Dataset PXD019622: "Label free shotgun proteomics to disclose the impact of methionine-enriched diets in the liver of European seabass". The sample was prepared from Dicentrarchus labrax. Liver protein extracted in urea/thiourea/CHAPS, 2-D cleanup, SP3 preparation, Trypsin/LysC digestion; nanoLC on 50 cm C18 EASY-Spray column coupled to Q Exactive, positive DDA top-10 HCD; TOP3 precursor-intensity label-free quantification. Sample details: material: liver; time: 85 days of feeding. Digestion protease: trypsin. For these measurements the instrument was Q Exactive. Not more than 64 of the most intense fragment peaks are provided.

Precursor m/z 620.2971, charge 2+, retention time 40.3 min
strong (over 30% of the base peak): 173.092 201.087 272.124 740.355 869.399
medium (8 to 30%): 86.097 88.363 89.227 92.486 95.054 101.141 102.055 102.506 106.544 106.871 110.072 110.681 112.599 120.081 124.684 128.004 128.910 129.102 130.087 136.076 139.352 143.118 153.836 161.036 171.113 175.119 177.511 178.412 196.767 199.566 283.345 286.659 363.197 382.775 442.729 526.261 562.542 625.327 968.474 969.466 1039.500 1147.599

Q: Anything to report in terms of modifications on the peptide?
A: Nope.

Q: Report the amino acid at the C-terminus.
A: Arginine (R).

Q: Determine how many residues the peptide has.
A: Peptide length = 11 residues.

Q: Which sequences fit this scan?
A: AEAVEDVYTSR (confidence 99%)

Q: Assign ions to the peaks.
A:
201.087	b2
272.124	b3
869.399	y7
173.092	a2
740.355	y6
102.055	immonium E
143.118	int AV-CO
625.327	y5
526.261	y4
175.119	y1
136.076	immonium Y
968.474	y8
363.197	y3
1039.500	y9
171.113	int AV

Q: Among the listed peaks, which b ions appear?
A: b2 and b3.